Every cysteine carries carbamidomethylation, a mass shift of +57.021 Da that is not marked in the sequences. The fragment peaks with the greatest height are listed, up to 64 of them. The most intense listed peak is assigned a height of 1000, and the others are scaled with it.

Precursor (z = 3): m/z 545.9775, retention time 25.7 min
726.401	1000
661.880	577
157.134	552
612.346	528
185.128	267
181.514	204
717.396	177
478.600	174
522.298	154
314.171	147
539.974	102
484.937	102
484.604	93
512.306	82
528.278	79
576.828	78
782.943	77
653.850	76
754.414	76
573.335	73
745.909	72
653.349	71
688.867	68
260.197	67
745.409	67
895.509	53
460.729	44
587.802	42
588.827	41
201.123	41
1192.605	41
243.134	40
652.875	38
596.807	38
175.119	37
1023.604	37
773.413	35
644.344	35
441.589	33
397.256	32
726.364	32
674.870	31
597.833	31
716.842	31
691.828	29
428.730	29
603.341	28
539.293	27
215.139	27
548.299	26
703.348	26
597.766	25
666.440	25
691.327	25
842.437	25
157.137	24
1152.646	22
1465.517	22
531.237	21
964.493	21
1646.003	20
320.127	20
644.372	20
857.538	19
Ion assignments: y2 260.20, y3 397.26, y5 666.44, y7 895.51, y8 1023.60, y8++ 512.31, y9 1152.65, y9++ 576.83, y10++ 612.35, y11++ 661.88, y11+++ 441.59, y12++ 726.40, y12+++ 484.60, y13++ 782.94, y13+++ 522.30, b2 185.13, b3 314.17, b12++ 688.87, b13++ 745.41, y10-H2O++ 603.34, y11-H2O++ 652.88, y12-H2O++ 717.40, a2 157.13, p-H2O+++ 539.97, LE-CO internal 215.14, LE internal 243.13, y12+++ isotope 484.94, b13++ isotope 745.91
Sequences that fit:
* ALEVAEKNDRIHLK [99%]
Mods: none
Elemental formula: C71H122N22O22
Theoretical neutral mass: 1634.9104 Da
Mass error: +0.2 ppm
Matched intensity: 74%
Bond coverage: 11 of 13
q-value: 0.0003
Stretches of unproven order: N8-D9, R10-I11

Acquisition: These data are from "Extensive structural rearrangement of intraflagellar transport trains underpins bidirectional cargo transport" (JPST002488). Material from Chlamydomonas reinhardtii was analysed. Recorded for this sample: strain: CC-4422 (dhc1b-3, mt+); genotype: dhc1b-3 temperature-sensitive dynein-2 heavy chain mutant; material: cilia; treatment: 34 °C for 10 hours, in situ DSSO cross-linking; medium: Tris-acetate-phosphate (TAP); extract: DSSO cross-linked peptides, size exclusion chromatography fraction; fraction: SEC B12. The proteins had been digested by trypsin. Spectra from Orbitrap Eclipse.